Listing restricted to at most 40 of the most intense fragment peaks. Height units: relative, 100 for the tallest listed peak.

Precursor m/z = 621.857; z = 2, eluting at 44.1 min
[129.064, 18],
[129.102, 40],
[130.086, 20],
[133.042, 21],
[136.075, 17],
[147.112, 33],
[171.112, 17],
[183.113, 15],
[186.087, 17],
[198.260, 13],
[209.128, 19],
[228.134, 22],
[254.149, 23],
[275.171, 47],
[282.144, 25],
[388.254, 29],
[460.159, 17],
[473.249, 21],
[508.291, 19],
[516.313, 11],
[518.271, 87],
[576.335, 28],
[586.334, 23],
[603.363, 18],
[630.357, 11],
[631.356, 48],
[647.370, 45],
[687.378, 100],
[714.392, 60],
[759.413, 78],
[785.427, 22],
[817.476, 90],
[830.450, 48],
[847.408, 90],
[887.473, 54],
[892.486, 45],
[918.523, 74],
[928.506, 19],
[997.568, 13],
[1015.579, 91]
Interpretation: LNPTGLAATSGLK
How sure: 99%
Lower-ranked matches: -
Chemical formula: C54H95N15O18
Theoretical neutral mass: 1241.6980 Da
Bond coverage: 6 of 12
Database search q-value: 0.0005
Neutral mass: 1241.699 Da
Assignments: 129.102 = y_1-18; 130.086 = y_1-17; 147.112 = y_1; 228.134 = b_2; 508.291 = y_11^2; 576.335 = y_6; 647.370 = y_7; 817.476 = y_9; 918.523 = y_10; 997.568 = y_11-18; 1015.579 = y_11

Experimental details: Taxon: Schistosoma mansoni. Conditions of this sample: material: esophageal fragment of adult worm; time: adult, 45 days after mouse infection. The sample was digested using trypsin. Instrument: Q Exactive HF.